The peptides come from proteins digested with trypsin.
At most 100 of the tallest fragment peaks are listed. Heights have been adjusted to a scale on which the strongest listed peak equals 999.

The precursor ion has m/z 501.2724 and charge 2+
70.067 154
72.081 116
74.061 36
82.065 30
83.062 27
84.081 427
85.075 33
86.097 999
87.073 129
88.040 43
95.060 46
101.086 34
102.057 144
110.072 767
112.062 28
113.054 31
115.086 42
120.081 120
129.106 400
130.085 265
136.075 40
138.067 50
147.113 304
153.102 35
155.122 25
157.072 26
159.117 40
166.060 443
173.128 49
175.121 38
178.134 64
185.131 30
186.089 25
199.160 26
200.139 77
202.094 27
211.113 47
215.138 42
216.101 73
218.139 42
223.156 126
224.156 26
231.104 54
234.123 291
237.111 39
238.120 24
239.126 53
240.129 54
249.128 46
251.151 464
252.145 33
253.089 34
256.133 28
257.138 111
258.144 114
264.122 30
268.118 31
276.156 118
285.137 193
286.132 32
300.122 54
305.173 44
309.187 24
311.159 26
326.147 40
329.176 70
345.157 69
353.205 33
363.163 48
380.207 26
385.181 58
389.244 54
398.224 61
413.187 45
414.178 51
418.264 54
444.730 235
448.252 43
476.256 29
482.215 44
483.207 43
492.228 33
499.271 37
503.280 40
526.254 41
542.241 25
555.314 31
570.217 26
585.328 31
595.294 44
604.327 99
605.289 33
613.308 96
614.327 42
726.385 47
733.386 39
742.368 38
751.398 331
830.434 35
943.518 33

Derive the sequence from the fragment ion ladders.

A precursor at m/z 501.2724 with charge 2+ means a neutral mass of 1000.530 Da.

In the y series, reading runs from the C-terminus and begins at water plus a proton (19.018):
y1 147.113: +128.095 = K
y2 276.156: +129.043 = E
y3 389.244: +113.088 = L/I
y4 503.280: +114.036 = N
y5 604.327: +101.047 = T
y6 751.398: +147.071 = F
Gap between the last y ion and the whole peptide (MH+): 250.14 = tentatively H + L/I, order unknown

b series, read from the N-terminus, beginning at a proton (1.007):
b2 251.151: +250.144 = tentatively H + L/I, order unknown
b3 398.224: +147.073 = F
b4 499.271: +101.047 = T
b5 613.308: +114.037 = N
b6 726.385: +113.077 = L/I
Remaining mass between the last b ion and MH+ - H2O: 257.14 = tentatively E + K, or R + T, order unknown

These steps get as far as [250.144 Da]FTNLEK, leaving the gaps open. L = Leu or Ile.

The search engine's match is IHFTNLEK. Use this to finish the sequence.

IH weighs 250.143, for the gap of 250.144.
Its calculated mass is 1000.534 Da, and the precursor gives 1000.530.

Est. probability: 0.99
Ions assigned:
74.061: imm T
84.081: imm K-NH3
86.097: imm L/I
102.057: imm E
110.072: imm H
120.081: imm F
129.106: y1-H2O
130.085: y1-NH3
147.113: y1
216.101: internal TN
223.156: a2
224.156: a2 M+1
249.128: internal FT
251.151: b2
252.145: y4^2
257.138: internal HF-CO
258.144: y2-H2O
276.156: y2
285.137: internal HF
345.157: internal FTN-H2O
363.163: internal FTN
380.207: b3-H2O
389.244: y3
398.224: b3
444.730: y7^2
476.256: internal FTNL
499.271: b4
503.280: y4
595.294: b5-H2O
604.327: y5
613.308: b5
726.385: b6
733.386: y6-H2O
751.398: y6